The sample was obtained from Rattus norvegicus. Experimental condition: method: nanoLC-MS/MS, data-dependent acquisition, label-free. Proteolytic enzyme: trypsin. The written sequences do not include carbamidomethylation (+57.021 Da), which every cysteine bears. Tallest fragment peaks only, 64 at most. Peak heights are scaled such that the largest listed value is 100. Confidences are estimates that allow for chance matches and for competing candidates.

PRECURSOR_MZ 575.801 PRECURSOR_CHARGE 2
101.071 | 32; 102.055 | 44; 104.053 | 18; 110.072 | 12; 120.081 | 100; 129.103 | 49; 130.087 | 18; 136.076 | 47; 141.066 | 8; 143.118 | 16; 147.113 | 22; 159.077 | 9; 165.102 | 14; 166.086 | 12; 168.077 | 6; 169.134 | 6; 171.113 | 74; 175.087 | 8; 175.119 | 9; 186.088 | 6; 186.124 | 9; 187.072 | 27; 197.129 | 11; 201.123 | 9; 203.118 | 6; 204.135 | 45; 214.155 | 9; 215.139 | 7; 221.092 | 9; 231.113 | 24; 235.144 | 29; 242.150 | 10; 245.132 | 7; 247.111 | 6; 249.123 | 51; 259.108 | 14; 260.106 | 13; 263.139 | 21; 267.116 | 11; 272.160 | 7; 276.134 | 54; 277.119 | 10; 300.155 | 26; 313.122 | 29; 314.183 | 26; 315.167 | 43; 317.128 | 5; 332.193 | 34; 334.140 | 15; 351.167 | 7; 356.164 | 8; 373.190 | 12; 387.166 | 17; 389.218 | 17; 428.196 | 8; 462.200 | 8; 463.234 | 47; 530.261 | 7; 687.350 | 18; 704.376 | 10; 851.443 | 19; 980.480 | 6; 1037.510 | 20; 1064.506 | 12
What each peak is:
y1: 147.11
y2: 204.14
y3: 332.19
y4: 463.23
y6: 704.38
y7: 851.44
y8: 980.48
y9: 1037.51
b2: 171.11
b3: 300.16
y1-H2O: 129.10
y1-NH3: 130.09
y2-H2O: 186.12
y3-H2O: 314.18
y3-NH3: 315.17
y6-NH3: 687.35
a2: 143.12
a3: 272.16
int(GQ[+0.9840]-CO): 159.08
int(QG): 186.09
int(GQ[+0.9840]): 187.07
int(QL-CO): 214.16
int(QL): 242.15
int(LM): 245.13
int(Q[+0.9840]F-CO): 249.12
int(MQ): 260.11
int(FQ): 276.13
int(Q[+0.9840]F): 277.12
int(MQG): 317.13
int(GQ[+0.9840]F): 334.14
int(QLM): 373.19
int(FQL): 389.22
int(GQ[+0.9840]FQ): 462.20
imm. Q: 101.07
imm. M: 104.05
imm. F: 120.08
Hits:
* IGQ[+0.9840]FQLMQGK | high
PTMs: deamidation on Q3
Share of listed intensity explained: 69%
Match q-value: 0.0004
Source protein: Isovaleryl-CoA dehydrogenase, mitochondrial (Ivd, P12007)
Residues: 317-326
Observed mass: 1149.587 Da
Residues the ladder does not order: Q5-L6